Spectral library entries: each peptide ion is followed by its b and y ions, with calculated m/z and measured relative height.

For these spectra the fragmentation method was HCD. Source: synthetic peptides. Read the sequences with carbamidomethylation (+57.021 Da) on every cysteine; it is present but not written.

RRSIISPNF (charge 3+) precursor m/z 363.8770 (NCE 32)
[
[157.11:1] "b2^2";
[166.09:33] "y1";
[200.62:17] "b3^2";
[257.17:13] "b4^2";
[313.21:9] "b2";
[313.71:27] "b5^2";
[357.22:100] "b6^2";
[405.75:6] "b7^2";
[462.77:19] "b8^2";
[513.33:5] "b4";
[626.41:7] "b5"
]

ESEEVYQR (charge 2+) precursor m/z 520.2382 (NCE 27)
[
[175.12:13] "y1";
[217.08:8] "b2";
[283.16:2] "y4^2";
[303.18:23] "y2";
[346.12:4] "b3";
[347.68:1] "y5^2";
[412.20:1] "y6^2";
[455.72:2] "y7^2";
[466.24:100] "y3";
[475.17:3] "b4";
[565.31:46] "y4";
[574.24:1] "b5";
[694.35:31] "y5";
[737.30:1] "b6";
[823.39:18] "y6";
[910.43:5] "y7"
]

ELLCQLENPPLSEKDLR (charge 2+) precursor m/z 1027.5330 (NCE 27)
[
[175.12:11] "y1";
[243.13:7] "b2";
[288.20:12] "y2";
[403.23:6] "y3";
[531.32:8] "y4";
[644.31:9] "b5";
[660.37:7] "y5";
[747.40:7] "y6";
[757.39:15] "b6";
[769.91:7] "y13^2";
[849.93:19] "y14^2";
[886.43:7] "b7";
[906.47:19] "y15^2";
[957.54:11] "y8";
[1000.48:11] "b8";
[1054.59:100] "y9";
[1168.63:32] "y10";
[1297.67:23] "y11";
[1410.76:20] "y12";
[1538.82:10] "y13"
]

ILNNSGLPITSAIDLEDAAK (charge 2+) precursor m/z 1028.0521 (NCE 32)
[
[147.11:1] "y1";
[218.15:2] "y2";
[227.18:8] "b2";
[289.19:2] "y3";
[341.22:2] "b3";
[404.21:3] "y4";
[455.26:2] "b4";
[533.26:6] "y5";
[599.31:9] "b6";
[646.34:13] "y6";
[712.40:6] "b7";
[761.37:13] "y7";
[874.45:8] "y8";
[945.49:5] "y9";
[971.51:3] "y19^2";
[1032.52:7] "y10";
[1133.57:19] "y11";
[1246.65:2] "y12";
[1343.71:100] "y13";
[1456.79:7] "y14";
[1513.81:9] "y15"
]

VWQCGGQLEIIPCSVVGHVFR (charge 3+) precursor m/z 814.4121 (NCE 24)
[
[175.12:11] "y1";
[286.15:35] "b2";
[414.21:23] "b3";
[421.26:5] "y3";
[574.24:7] "b4";
[579.30:97] "y10^2";
[615.34:11] "y5";
[635.84:14] "y11^2";
[756.90:12] "y13^2";
[813.45:16] "y14^2";
[816.35:7] "b7";
[900.51:5] "y8";
[905.99:7] "y16^2";
[929.43:8] "b8";
[934.50:21] "y17^2";
[1014.51:44] "y18^2";
[1058.47:20] "b9";
[1078.54:40] "y19^2";
[1157.59:100] "y10";
[1171.56:27] "b10";
[1270.67:7] "y11";
[1284.64:8] "b11";
[1383.76:4] "y12"
]

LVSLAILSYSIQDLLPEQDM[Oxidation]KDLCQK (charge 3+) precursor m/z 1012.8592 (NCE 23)
[
[147.11:1] "y1";
[213.16:23] "b2";
[275.17:1] "y2";
[300.19:14] "b3";
[413.28:8] "b4";
[435.20:3] "y3";
[469.73:2] "y7^2";
[484.31:42] "b5";
[527.24:1] "y8^2";
[548.29:2] "y4";
[591.27:1] "y9^2";
[597.40:45] "b6";
[704.32:57] "y11^2";
[710.48:23] "b7";
[760.86:10] "y12^2";
[797.51:7] "b8";
[817.40:3] "y13^2";
[874.91:7] "y14^2";
[938.44:3] "y7";
[938.94:10] "y15^2";
[960.58:3] "b9";
[995.48:18] "y16^2";
[1039.00:45] "y17^2";
[1120.53:53] "y18^2";
[1164.05:100] "y19^2";
[1220.59:86] "y20^2";
[1245.15:2] "b22^2";
[1277.13:47] "y21^2";
[1312.65:34] "y22^2";
[1369.19:5] "y23^2";
[1381.70:1] "b24^2";
[1407.62:12] "y11";
[1412.71:20] "y24^2";
[1629.95:2] "b15"
]

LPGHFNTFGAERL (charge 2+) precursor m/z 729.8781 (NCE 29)
[
[132.10:1] "y1";
[211.14:5] "b2";
[268.17:1] "b3";
[288.20:4] "y2";
[405.22:8] "b4";
[417.25:1] "y3";
[488.28:1] "y4";
[545.30:6] "y5";
[552.29:5] "b5";
[596.30:28] "y10^2";
[624.81:14] "y11^2";
[664.33:12] "b12^2";
[666.34:2] "b6";
[673.34:100] "y12^2";
[692.37:9] "y6";
[767.38:1] "b7";
[793.42:8] "y7";
[907.46:20] "y8";
[914.45:1] "b8";
[971.47:1] "b9";
[1042.51:1] "b10";
[1054.53:27] "y9";
[1171.55:1] "b11";
[1191.59:3] "y10";
[1248.61:15] "y11";
[1345.66:3] "y12"
]

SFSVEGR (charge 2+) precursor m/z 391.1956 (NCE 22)
[
[175.12:2] "y1";
[232.14:6] "y2";
[235.11:21] "b2";
[274.15:2] "y5^2";
[322.14:3] "b3";
[347.68:3] "y6^2";
[361.18:11] "y3";
[460.25:13] "y4";
[547.28:100] "y5";
[694.35:1] "y6"
]

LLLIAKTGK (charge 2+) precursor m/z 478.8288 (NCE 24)
[
[147.11:2] "y1";
[204.13:1] "y2";
[227.18:68] "b2";
[305.18:4] "y3";
[309.20:1] "y6^2";
[340.26:24] "b3";
[365.74:43] "y7^2";
[422.29:17] "y8^2";
[433.28:7] "y4";
[453.34:3] "b4";
[504.31:37] "y5";
[524.38:1] "b5";
[617.40:49] "y6";
[730.48:100] "y7";
[753.52:1] "b7";
[810.54:1] "b8";
[843.57:8] "y8"
]

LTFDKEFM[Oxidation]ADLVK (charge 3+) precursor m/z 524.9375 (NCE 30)
[
[147.11:30] "y1";
[215.14:37] "b2";
[246.18:10] "y2";
[359.27:8] "y3";
[545.33:8] "y5";
[548.79:19] "y9^2";
[606.30:25] "y10^2";
[679.84:100] "y11^2";
[692.36:6] "y6";
[730.36:65] "y12^2";
[839.43:15] "y7";
[968.48:14] "y8";
[1214.54:5] "b10"
]

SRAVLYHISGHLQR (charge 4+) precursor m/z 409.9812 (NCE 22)
[
[175.12:11] "y1";
[208.63:14] "y3^2";
[277.16:7] "y4^2";
[303.18:20] "y2";
[315.18:3] "b3";
[316.51:46] "y8^3";
[349.19:35] "y6^2";
[370.86:15] "y9^3";
[405.73:100] "y7^2";
[407.89:44] "b11^3";
[408.56:17] "y10^3";
[414.23:43] "b7^2";
[416.26:44] "y3";
[445.58:3] "b12^3";
[470.77:6] "b8^2";
[474.26:58] "y8^2";
[514.29:89] "b9^2";
[527.33:40] "b5";
[542.80:15] "b10^2";
[555.79:21] "y9^2";
[610.34:5] "y5";
[611.33:18] "b11^2";
[612.34:8] "y10^2";
[690.39:43] "b6";
[697.37:24] "y6";
[810.46:3] "y7"
]